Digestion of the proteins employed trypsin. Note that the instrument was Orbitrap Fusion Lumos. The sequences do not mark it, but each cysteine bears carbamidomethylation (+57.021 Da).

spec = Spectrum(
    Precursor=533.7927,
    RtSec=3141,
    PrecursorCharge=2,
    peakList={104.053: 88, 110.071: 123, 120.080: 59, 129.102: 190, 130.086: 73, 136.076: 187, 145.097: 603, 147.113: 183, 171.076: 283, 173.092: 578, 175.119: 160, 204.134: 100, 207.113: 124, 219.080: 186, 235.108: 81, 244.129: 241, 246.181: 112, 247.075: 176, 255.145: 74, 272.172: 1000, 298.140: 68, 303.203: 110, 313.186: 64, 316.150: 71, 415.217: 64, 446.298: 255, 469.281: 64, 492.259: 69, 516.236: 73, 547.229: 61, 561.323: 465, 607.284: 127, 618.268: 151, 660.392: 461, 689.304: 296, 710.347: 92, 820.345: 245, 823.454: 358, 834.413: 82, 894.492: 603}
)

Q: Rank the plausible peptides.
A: TAAYVN[+0.9840]SIVK
Probability correct: 99%

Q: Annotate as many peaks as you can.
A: y1-H2O+ = 129.102; y1-NH3+ = 130.086; imm Y = 136.076; a2+ = 145.097; y1+ = 147.113; b2+ = 173.092; internal-AY-CO = 207.113; internal-AY = 235.108; b3+ = 244.129; y2+ = 246.181; internal-N[+0.9840]SI-H2O = 298.140; internal-N[+0.9840]SI = 316.150; internal-VN[+0.9840]SI = 415.217; y4+ = 446.298; y5+ = 561.323; y6+ = 660.392; y7+ = 823.454; y8+ = 894.492